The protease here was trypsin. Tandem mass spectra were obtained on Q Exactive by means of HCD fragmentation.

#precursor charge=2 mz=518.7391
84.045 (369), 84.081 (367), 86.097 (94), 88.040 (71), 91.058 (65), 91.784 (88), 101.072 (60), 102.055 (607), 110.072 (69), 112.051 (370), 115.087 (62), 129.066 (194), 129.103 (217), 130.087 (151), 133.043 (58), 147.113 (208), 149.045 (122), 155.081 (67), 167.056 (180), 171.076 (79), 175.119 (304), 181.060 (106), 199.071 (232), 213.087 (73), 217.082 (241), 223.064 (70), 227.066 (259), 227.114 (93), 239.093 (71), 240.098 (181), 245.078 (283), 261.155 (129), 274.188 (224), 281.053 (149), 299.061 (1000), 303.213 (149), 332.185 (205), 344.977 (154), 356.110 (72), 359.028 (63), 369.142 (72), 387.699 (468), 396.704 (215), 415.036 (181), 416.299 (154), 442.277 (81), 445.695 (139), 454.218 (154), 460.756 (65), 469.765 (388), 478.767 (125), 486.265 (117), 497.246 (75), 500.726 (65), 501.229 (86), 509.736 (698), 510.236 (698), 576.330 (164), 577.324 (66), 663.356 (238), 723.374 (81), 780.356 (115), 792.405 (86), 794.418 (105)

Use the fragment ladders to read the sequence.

Precursor m/z = 518.7391, charge = 2+, neutral mass = 1035.464 Da.

y ladder, starting at 19.018 for water plus a proton, read from the C-terminus:
y1 147.113: +128.095 = K
y2 303.213: +156.100 = R
y3 416.299: +113.086 = L/I
y4 576.330: +160.031 = C(+57.02)
y5 663.356: +87.026 = S
y6 792.405: +129.049 = E
Remaining mass between the last y ion and MH+: 244.07 = tentatively D + E, order unknown

That gives [gap 244.07]ESC[Carbamidomethyl]LRK; these steps do not settle the rest. Each L may be isoleucine.

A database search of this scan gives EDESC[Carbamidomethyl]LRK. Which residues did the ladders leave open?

244.07: ED, 244.070 by calculation
The whole peptide comes to 1035.466 Da, against 1035.464 measured.

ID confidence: 0.99
Fragment assignments:
| m/z | ion |
|---|---|
| 84.045 | imm(E-18) |
| 84.081 | imm(K-17) |
| 86.097 | imm(L/I) |
| 88.040 | imm(D) |
| 102.055 | a1 |
| 129.103 | y1-18 |
| 130.087 | y1-17 |
| 133.043 | imm(C(cam)) |
| 147.113 | y1 |
| 217.082 | a2 |
| 227.066 | b2-18 |
| 245.078 | b2 |
| 303.213 | y2 |
| 332.185 | y5^2 |
| 356.110 | b3-18 |
| 387.699 | y6-18^2 |
| 396.704 | y6^2 |
| 416.299 | y3 |
| 445.695 | b7^2 |
| 454.218 | y7^2 |
| 509.736 | parent-18^2 |
| 510.236 | parent-18^2 M+1 |
| 576.330 | y4 |
| 663.356 | y5 |
| 792.405 | y6 |